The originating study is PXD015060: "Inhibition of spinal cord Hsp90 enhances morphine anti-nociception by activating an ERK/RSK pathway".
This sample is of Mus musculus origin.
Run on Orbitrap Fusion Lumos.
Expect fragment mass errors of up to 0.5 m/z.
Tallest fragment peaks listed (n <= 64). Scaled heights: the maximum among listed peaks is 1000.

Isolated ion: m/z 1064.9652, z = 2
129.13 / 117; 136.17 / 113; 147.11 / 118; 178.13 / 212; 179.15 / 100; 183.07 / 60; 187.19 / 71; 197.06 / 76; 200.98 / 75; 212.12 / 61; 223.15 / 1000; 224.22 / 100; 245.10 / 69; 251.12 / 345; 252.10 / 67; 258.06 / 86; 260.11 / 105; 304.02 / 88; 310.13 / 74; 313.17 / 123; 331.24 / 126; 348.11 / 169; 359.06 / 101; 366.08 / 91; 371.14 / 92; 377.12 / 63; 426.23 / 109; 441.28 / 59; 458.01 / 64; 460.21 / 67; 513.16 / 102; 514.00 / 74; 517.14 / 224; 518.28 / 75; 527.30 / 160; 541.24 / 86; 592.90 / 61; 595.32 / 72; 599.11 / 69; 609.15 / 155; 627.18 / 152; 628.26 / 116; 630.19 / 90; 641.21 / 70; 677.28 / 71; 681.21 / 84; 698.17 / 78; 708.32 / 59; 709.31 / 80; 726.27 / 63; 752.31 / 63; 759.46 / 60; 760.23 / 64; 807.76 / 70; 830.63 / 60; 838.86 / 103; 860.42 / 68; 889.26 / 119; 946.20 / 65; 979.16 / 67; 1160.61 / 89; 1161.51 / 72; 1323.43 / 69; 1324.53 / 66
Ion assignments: 147.11 [y1], 260.11 [y2], 331.24 [y3], 460.21 [y4], 517.14 [y5], 630.19 [y6], 759.46 [y7], 251.12 [b2], 366.08 [b3], 627.18 [b6], 726.27 [b7], 889.26 [b8], 946.20 [b9], 129.13 [y1-H2O], 313.17 [y3-H2O], 348.11 [b3-H2O], 609.15 [b6-H2O], 708.32 [b7-H2O], 223.15 [a2], 441.28 [a4], 599.11 [a6], 698.17 [a7], 136.17 [immonium Y], 518.28 [y5+i]
Plausible peptides:
1. HIDCASVYGNET(+79.97)EIGEALK: medium
2. HIDCASVY(+79.97)GNETEIGEALK: very low
Protein match: Aldo-keto reductase family 1 member A1 (Akr1a1, Q9JII6)
Species: Mus musculus
Neutral mass: 2127.916 Da